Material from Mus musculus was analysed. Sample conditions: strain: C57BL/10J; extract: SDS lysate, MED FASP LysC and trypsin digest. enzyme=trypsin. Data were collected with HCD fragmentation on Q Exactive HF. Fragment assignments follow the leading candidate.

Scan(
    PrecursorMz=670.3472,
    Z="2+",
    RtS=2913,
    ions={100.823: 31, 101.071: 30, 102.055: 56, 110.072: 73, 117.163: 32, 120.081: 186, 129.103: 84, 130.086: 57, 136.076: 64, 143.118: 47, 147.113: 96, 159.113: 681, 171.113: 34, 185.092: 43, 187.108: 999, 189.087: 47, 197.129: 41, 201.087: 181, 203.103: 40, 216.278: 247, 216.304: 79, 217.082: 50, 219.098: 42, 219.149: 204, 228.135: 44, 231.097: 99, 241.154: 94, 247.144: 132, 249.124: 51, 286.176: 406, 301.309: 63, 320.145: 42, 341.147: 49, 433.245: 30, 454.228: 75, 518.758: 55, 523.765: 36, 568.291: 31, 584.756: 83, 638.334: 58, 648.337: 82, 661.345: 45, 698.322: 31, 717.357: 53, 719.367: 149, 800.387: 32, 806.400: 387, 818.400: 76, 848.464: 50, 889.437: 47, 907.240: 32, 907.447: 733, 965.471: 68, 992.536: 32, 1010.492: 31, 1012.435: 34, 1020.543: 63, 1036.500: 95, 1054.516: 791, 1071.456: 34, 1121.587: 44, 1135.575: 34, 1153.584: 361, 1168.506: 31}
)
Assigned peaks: 219.098 = y2, 320.145 = y3, 648.337 = y6, 719.367 = y7, 806.400 = y8, 907.447 = y9, 454.228 = y9^2, 1054.516 = y10, 1153.584 = y11, 187.108 = b2, 286.176 = b3, 433.245 = b4, 848.464 = b8, 1020.543 = b10, 1121.587 = b11, 201.087 = y2-H2O, 889.437 = y9-H2O, 1036.500 = y10-H2O, 518.758 = y10-H2O^2, 1135.575 = y11-H2O, 568.291 = y11-H2O^2, 159.113 = a2, 661.345 = precursor-H2O^2, 185.092 = TT-H2O internal, 189.087 = TS internal, 203.103 = TT internal, 219.149 = VF-CO internal, 231.097 = TE internal, 247.144 = VF internal, 249.124 = FT internal, 102.055 = imm(E), 120.081 = imm(F)
Peptide: SVVFTSARATTEA
Estimated probability: 99%
Error: +1.4 ppm
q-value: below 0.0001
Source protein: Carbonic anhydrase 14 (Ca14, Q9WVT6)
Species: Mus musculus
Observed mass: 1338.680 Da
Residues whose order the peaks leave open: S1-V2, A9-T10, E12-A13